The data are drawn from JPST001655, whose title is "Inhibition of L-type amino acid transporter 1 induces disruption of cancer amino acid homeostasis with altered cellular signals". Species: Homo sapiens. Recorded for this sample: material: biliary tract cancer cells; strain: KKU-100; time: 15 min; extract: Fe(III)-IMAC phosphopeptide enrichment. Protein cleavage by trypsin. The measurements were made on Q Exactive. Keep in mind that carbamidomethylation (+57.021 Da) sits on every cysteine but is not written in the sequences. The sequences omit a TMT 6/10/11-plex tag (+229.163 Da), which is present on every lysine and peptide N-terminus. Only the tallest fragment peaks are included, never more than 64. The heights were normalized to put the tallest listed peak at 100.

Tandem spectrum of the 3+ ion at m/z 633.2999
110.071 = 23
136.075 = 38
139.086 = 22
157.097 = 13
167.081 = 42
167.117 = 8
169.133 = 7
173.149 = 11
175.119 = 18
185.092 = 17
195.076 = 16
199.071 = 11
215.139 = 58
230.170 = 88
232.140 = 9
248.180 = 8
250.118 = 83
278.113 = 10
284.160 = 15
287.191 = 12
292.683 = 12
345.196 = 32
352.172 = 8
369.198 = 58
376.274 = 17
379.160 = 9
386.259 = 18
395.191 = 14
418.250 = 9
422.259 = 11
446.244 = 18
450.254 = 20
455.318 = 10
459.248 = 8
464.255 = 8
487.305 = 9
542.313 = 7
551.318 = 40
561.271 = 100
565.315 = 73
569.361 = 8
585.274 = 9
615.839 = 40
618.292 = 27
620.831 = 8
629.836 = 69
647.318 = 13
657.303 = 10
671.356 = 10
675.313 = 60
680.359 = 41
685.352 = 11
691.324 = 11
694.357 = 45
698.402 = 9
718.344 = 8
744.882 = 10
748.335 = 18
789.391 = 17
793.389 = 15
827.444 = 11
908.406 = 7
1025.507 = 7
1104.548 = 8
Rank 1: DTDGGPKEEES[Phospho]PV
P(correct): 0.99
Not ruled out: -
PTMs: phosphorylation on S11; Intensity explained: 45%; Cleavages seen: 9 of 12; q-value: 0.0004; Organism: Homo sapiens; Order not shown by the fragments: P6-K7, E10-S11, P12-V13
Peak labels:
110.071 = 23 ?
136.075 = 38 ?
139.086 = 22 ?
157.097 = 13 ?
167.081 = 42 ?
167.117 = 8 ?
169.133 = 7 ?
173.149 = 11 ?
175.119 = 18 ?
185.092 = 17 ?
195.076 = 16 ?
199.071 = 11 ?
215.139 = 58 y2
230.170 = 88 cleaved tag
232.140 = 9 ?
248.180 = 8 ?
250.118 = 83 ?
278.113 = 10 ?
284.160 = 15 y3-H3PO4
287.191 = 12 ?
292.683 = 12 ?
345.196 = 32 b1
352.172 = 8 ?
369.198 = 58 ?
376.274 = 17 ?
379.160 = 9 ?
386.259 = 18 ?
395.191 = 14 ?
418.250 = 9 a2
422.259 = 11 ?
446.244 = 18 b2
450.254 = 20 ?
455.318 = 10 ?
459.248 = 8 ?
464.255 = 8 ?
487.305 = 9 ?
542.313 = 7 ?
551.318 = 40 ?
561.271 = 100 b3
565.315 = 73 b7²⁺
569.361 = 8 internal GGPK
585.274 = 9 ?
615.839 = 40 ?
618.292 = 27 b4
620.831 = 8 b8-H2O²⁺
629.836 = 69 b8²⁺
647.318 = 13 a5
657.303 = 10 b5-H2O
671.356 = 10 ?
675.313 = 60 b5
680.359 = 41 ?
685.352 = 11 b9-H2O²⁺
691.324 = 11 ?
694.357 = 45 b9²⁺
698.402 = 9 ?
718.344 = 8 ?
744.882 = 10 ?
748.335 = 18 ?
789.391 = 17 ?
793.389 = 15 b11-H3PO4²⁺
827.444 = 11 ?
908.406 = 7 ?
1025.507 = 7 ?
1104.548 = 8 ?